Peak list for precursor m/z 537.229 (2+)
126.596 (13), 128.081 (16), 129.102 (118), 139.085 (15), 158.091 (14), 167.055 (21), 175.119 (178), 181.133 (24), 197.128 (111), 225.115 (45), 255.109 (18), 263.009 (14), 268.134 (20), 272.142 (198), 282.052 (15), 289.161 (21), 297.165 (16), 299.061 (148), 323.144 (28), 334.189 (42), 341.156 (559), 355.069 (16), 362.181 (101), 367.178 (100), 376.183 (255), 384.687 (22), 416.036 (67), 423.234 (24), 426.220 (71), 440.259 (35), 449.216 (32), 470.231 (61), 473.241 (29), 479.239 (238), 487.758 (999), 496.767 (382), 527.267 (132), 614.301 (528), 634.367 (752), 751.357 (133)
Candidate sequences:
1. (ac)-S(ph)LHSTHNR, probability 0.99
Monoisotopic mass: 1072.4451 Da; Share of listed intensity explained: 28%; Bonds covered: 6 of 7; Order not fixed by the main ion series: S1-L2
Labelled peaks:
y1-NH3	158.091
y1	175.119
y2	289.161
b3-H3PO4	362.181
y6-H2O++	367.178
y6++	376.183
y3	426.220
b4-H3PO4	449.216
y4	527.267
y5	614.301
y6	751.357

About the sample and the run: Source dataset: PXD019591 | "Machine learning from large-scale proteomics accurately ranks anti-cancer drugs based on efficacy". The sample derives from Homo sapiens. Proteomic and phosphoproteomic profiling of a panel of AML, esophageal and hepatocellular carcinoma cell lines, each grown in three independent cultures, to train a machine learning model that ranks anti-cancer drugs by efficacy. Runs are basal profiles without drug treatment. Recorded for this sample: material: cancer cell line. The digestion used trypsin. Acquired on Q Exactive Plus.